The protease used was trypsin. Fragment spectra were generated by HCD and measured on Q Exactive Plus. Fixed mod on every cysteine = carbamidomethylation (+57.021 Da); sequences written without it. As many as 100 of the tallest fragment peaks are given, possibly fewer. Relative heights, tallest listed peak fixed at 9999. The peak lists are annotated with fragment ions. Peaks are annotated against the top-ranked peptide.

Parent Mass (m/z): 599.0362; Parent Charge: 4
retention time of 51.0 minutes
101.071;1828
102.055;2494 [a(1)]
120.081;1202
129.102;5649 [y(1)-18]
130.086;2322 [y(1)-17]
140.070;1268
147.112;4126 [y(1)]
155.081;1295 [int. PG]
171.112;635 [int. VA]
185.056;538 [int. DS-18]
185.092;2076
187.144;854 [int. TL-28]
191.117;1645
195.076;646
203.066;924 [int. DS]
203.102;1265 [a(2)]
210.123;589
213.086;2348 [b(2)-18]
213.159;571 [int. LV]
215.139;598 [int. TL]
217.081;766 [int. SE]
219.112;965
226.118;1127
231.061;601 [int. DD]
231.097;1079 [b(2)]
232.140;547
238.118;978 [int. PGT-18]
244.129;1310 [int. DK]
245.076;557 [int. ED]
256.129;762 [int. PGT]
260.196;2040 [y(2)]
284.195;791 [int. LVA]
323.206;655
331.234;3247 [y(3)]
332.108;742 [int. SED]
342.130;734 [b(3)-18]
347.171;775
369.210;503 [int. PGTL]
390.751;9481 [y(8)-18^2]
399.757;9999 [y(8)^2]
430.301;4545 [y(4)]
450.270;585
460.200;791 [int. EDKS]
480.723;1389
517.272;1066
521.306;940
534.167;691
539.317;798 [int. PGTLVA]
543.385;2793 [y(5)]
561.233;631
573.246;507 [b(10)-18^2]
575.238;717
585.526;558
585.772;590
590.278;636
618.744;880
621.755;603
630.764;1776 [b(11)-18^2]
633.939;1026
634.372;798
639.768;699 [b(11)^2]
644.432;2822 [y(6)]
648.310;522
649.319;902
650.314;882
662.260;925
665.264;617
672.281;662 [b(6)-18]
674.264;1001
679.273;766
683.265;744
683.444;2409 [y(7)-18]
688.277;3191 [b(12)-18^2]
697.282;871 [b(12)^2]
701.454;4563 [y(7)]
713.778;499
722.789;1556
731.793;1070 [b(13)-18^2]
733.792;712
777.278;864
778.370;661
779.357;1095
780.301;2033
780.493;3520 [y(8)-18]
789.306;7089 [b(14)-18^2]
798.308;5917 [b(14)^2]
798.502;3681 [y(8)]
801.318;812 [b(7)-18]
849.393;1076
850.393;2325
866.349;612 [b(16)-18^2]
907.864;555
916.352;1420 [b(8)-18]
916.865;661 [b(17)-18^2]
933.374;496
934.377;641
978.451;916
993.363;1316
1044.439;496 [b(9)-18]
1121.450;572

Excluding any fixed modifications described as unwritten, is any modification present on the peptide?
Nope.

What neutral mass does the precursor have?
The expression (m/z − 1.00728) × 4 evaluates to 2392.116 Da.

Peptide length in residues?
22 residues long.

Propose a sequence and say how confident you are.
ETEDKSEDKTDDSDPGTLVALK
Confidence in the match: very strong, 99%

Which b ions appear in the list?
b2, b11, b12 and b14.

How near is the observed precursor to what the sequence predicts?
Theoretical m/z = 599.0355, thus error = +1.2 ppm.